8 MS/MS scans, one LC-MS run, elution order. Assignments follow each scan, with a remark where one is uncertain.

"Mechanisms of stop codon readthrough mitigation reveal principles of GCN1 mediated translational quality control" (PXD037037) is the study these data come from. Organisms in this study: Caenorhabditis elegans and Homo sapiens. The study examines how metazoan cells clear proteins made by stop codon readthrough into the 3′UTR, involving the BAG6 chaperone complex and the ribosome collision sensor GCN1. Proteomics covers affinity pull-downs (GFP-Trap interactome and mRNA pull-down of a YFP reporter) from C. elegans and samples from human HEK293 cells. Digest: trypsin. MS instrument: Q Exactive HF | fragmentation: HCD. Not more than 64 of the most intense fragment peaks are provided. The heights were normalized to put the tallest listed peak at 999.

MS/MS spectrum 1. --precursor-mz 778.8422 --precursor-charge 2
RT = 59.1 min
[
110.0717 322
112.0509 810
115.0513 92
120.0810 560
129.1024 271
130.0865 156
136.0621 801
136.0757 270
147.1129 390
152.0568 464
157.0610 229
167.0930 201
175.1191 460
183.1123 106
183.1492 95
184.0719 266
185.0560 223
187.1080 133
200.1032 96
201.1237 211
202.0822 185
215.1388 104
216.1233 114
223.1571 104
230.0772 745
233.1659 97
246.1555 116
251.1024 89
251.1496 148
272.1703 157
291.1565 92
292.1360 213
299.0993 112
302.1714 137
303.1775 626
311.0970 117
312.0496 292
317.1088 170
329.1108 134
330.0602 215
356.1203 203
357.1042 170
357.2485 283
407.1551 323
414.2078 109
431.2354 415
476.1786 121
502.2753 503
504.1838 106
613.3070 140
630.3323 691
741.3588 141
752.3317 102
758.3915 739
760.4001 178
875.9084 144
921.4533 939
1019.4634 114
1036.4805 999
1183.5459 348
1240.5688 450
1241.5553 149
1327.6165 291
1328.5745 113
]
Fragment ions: 175.1191 = y1 +R, 246.1555 = y2 +A, 303.1775 = y3 +G, 431.2354 = y4 +Q, 502.2753 = y5 +A, 630.3323 = y6 +Q, 758.3915 = y7 +Q, 921.4533 = y8 +Y, 1036.4805 = y9 +D, 1183.5459 = y10 +F, 1240.5688 = y11 +G, 230.0772 = b2 +NN[Deamidated], 317.1088 = b3 +S, 414.2078 = y4-NH3, 613.3070 = y6-NH3, 741.3588 = y7-NH3, 1019.4634 = y9-NH3, 299.0993 = b3-H2O, 356.1203 = b4-H2O, 357.1042 = b4-NH3, 202.0822 = a2, 200.1032 = QA internal, 407.1551 = DYQ internal, 120.0810 = imm F, 136.0757 = imm Y
What it could be: {"NN[Deamidated]SGFDYQQAQGAR": 0.60, "N[Deamidated]NSGFDYQQAQGAR": 0.35}

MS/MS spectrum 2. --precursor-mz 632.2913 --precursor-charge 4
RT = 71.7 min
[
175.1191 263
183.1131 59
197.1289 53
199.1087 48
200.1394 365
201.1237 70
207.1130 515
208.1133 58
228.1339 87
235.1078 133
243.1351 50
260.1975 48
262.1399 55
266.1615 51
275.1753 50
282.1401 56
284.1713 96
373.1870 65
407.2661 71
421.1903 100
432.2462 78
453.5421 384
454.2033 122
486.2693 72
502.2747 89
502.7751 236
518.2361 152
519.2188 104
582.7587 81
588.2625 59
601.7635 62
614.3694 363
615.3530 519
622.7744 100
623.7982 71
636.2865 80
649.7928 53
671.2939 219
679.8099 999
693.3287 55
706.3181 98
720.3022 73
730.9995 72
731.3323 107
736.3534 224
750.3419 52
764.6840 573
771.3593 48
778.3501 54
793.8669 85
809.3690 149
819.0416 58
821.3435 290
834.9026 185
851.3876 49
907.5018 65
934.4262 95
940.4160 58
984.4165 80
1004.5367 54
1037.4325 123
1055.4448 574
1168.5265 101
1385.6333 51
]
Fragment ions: 175.1191 = y1 +R, 454.2033 = y7²⁺, 518.2361 = y8²⁺ +Q, 582.7587 = y9²⁺ +E, 421.1903 = y10³⁺ +P, 679.8099 = y11²⁺ +P, 453.5421 = y11³⁺, 736.3534 = y12²⁺ +L, 793.8669 = y13²⁺ +D, 851.3876 = y14²⁺ +D, 730.9995 = y18³⁺, 764.6840 = y19³⁺ +T, 819.0416 = y20³⁺ +Y, 235.1078 = b2 +AY, 940.4160 = b8, 1055.4448 = b9 +D, 1168.5265 = b10 +L, 622.7744 = y10-NH3²⁺, 671.2939 = y11-NH3²⁺, 1037.4325 = b9-H2O, 519.2188 = b9-H2O²⁺, 207.1130 = a2, 731.3323 = y18³⁺ 13C
What it could be: {"AYTGREFDDLPPEQQ[Deamidated]SEAC[Carbamidomethyl]RR": 0.80, "AYTGREFDDLPPEQ[Deamidated]QSEAC[Carbamidomethyl]RR": 0.10}

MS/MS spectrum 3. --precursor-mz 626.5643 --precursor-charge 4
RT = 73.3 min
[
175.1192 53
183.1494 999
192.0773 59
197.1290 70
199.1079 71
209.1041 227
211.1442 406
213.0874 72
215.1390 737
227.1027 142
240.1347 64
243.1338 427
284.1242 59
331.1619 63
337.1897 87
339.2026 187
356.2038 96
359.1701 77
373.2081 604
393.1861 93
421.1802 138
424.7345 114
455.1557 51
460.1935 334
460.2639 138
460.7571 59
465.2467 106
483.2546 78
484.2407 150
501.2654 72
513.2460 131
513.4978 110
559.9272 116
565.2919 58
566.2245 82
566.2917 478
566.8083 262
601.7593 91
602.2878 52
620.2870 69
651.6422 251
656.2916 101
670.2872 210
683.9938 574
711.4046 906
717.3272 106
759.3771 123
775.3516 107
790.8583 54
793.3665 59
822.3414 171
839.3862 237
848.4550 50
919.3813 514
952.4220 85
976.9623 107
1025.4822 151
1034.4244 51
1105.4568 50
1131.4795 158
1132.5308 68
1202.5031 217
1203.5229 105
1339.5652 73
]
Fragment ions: 373.2081 = y3 +PEK, 501.2654 = y4 +Q, 711.4046 = y6 +PI, 356.2038 = y6²⁺, 848.4550 = y7 +H, 424.7345 = y7²⁺, 566.2917 = y10²⁺ +PDA, 793.3665 = y14²⁺, 976.9623 = y18²⁺, 651.6422 = y18³⁺, 1025.4822 = y19²⁺ +P, 683.9938 = y19³⁺, 243.1338 = b2 +IE, 483.2546 = y4-H2O, 484.2407 = y4-NH3, 215.1390 = a2, 183.1494 = PL-CO internal, 199.1079 = EP-CO internal, 209.1041 = AH internal, 211.1442 = PL internal, 213.0874 = DP internal, 227.1027 = EP internal, 240.1347 = PAA internal, 284.1242 = PDA internal, 337.1897 = PPAA internal, 339.2026 = PIQ internal, 421.1802 = PDAH internal, 465.2467 = PPAAQ internal
What it could be: {"IEPLPPAAQHDSDPDAHPIQPEK picked at isotope +1": 0.90}

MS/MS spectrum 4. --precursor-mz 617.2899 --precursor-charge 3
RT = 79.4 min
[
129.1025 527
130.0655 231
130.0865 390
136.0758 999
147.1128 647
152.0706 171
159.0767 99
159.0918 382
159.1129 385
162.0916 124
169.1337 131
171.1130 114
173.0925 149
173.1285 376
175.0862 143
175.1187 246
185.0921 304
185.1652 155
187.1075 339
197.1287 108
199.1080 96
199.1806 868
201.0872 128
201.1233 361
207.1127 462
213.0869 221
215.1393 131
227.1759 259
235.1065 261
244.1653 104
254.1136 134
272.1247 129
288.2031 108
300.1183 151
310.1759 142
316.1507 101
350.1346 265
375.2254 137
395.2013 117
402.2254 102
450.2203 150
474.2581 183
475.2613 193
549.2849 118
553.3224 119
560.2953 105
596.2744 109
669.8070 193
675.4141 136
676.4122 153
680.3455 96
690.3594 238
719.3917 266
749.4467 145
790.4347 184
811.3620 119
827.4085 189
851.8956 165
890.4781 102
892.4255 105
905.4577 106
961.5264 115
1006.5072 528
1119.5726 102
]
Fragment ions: 147.1128 = y1 +K, 310.1759 = y2 +Y, 811.3620 = y6, 851.8956 = y14²⁺, 235.1065 = b2 +FS, 350.1346 = b3 +D, 690.3594 = b6 +ALR, 827.4085 = b7 +H, 669.8070 = b12²⁺, 129.1025 = y1-H2O, 130.0865 = y1-NH3, 207.1127 = a2, 300.1183 = PDS internal, 136.0758 = imm Y, 159.0918 = imm W
What it could be: {"FSDALRHPDSPDW[Oxidation]YK": 0.70, "something else": 0.30}

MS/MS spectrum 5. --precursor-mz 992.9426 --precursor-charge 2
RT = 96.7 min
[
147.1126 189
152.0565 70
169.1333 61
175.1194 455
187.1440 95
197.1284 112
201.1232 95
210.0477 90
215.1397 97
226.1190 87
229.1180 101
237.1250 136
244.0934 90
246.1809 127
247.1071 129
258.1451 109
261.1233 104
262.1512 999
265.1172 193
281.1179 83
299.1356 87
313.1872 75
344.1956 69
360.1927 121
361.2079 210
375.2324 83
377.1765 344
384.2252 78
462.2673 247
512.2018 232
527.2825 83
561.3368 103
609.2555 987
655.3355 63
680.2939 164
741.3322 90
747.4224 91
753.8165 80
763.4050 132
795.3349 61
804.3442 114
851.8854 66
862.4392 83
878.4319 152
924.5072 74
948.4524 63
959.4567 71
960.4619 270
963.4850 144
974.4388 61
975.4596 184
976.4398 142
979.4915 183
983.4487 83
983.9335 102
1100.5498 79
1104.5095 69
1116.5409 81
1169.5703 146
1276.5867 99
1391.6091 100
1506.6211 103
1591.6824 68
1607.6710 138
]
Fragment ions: 175.1194 = y1 +R, 375.2324 = y3 +TV, 462.2673 = y4 +S, 561.3368 = y5 +V, 763.4050 = y6 +W[Oxidation], 878.4319 = y7 +D, 979.4915 = y8 +T, 1116.5409 = y9 +H, 1276.5867 = y10 +C[Carbamidomethyl], 1391.6091 = y11 +D, 1506.6211 = y12 +D, 753.8165 = y12²⁺, 1607.6710 = y13 +T, 804.3442 = y13²⁺, 265.1172 = b2 +YT, 795.3349 = y13-H2O²⁺, 851.8854 = y14-H2O²⁺, 247.1071 = b2-H2O, 360.1927 = b3-H2O, 237.1250 = a2, 983.9335 = prec-H2O²⁺
What it could be: {"YTITDDC[Carbamidomethyl]HTDW[Oxidation]VSTVR": 0.70, "something else": 0.30}

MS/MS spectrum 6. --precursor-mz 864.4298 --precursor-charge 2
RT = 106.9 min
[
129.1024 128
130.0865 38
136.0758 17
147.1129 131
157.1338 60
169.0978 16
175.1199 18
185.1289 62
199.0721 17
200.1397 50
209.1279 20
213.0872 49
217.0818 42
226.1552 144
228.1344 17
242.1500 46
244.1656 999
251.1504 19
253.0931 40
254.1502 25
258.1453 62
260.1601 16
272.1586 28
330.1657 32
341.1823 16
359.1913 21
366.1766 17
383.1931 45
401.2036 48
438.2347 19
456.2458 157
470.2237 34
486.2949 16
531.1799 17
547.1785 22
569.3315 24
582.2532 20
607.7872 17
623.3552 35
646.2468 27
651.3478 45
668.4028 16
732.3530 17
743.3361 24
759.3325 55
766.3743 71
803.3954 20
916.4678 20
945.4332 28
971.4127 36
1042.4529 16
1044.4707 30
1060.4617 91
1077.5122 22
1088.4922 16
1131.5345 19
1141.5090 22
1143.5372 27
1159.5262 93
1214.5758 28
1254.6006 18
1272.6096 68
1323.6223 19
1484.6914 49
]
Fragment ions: nothing assigned
What it could be: no reliable match

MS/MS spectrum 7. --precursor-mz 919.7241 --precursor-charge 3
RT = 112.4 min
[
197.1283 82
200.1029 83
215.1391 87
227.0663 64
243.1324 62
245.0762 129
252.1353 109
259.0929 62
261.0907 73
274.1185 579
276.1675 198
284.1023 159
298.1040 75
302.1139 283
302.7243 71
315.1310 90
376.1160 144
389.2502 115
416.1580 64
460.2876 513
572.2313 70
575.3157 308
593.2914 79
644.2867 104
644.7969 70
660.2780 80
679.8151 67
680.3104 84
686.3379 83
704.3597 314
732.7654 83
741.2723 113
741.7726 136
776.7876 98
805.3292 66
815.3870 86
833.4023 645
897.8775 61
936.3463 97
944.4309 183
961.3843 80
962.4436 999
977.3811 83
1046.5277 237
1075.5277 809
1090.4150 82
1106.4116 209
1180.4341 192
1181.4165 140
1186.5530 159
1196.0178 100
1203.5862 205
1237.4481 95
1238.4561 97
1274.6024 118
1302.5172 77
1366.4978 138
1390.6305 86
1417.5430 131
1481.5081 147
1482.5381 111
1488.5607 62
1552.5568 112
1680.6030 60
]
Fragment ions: 276.1675 = y2 +TR, 389.2502 = y3 +L, 460.2876 = y4 +A, 575.3157 = y5 +D, 704.3597 = y6 +E, 833.4023 = y7 +E, 962.4436 = y8 +E, 1075.5277 = y9 +L, 1203.5862 = y10 +Q, 302.1139 = b2 +DW, 416.1580 = b4 +GG, 977.3811 = b8, 1106.4116 = b9 +E, 1237.4481 = b10 +M, 1366.4978 = b11 +E, 741.2723 = b12²⁺ +D, 1552.5568 = b13 +A, 776.7876 = b13²⁺, 686.3379 = y6-H2O, 815.3870 = y7-H2O, 944.4309 = y8-H2O, 1186.5530 = y10-NH3, 593.2914 = y10-H2O²⁺, 284.1023 = b2-H2O, 1417.5430 = b12-CH4SO, 732.7654 = b12-NH3²⁺, 274.1185 = a2, 197.1283 = LT-H2O internal, 200.1029 = AQ internal, 215.1391 = LT internal, 227.0663 = ED-H2O internal, 243.1324 = LE internal, 245.0762 = ED internal, 259.0929 = EE internal, 261.0907 = EM internal, 315.1310 = DAQ internal, 376.1160 = MED internal, 741.7726 = b12²⁺ 13C, 1238.4561 = b10 13C
What it could be: {"DWGGM[Oxidation]REEEMEDAQLEEEDALTR picked at isotope +2": 0.65, "DWGGMREEEM[Oxidation]EDAQLEEEDALTR picked at isotope +2": 0.35}

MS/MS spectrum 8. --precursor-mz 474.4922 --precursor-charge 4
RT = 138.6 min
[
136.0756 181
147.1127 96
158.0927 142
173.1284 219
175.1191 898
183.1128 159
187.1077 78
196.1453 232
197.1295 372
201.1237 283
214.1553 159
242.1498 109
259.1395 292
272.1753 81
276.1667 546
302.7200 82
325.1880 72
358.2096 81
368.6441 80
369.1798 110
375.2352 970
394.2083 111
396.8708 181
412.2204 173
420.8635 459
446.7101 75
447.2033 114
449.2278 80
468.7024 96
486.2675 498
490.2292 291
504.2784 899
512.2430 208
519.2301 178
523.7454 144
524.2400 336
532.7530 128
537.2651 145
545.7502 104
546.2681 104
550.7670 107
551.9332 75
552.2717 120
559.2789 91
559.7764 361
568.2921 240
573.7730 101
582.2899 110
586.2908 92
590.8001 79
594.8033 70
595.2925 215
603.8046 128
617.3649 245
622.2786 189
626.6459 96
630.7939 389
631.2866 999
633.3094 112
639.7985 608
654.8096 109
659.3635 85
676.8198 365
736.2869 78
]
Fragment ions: 175.1191 = y1 +R, 276.1667 = y2 +T, 375.2352 = y3 +V, 504.2784 = y4 +E, 617.3649 = y5 +I, 633.3094 = y11²⁺, 676.8198 = y12²⁺ +S, 242.1498 = b2 +QI, 158.0927 = y1-NH3, 259.1395 = y2-NH3, 358.2096 = y3-NH3, 486.2675 = y4-H2O, 325.1880 = b3-H2O, 412.2204 = b4-H2O, 214.1553 = a2, 369.1798 = PGVD internal
What it could be: {"QITSISIEPGVDIEVTR plus a calcium ion in place of two protons (+37.947 Da), site not determined": 0.90}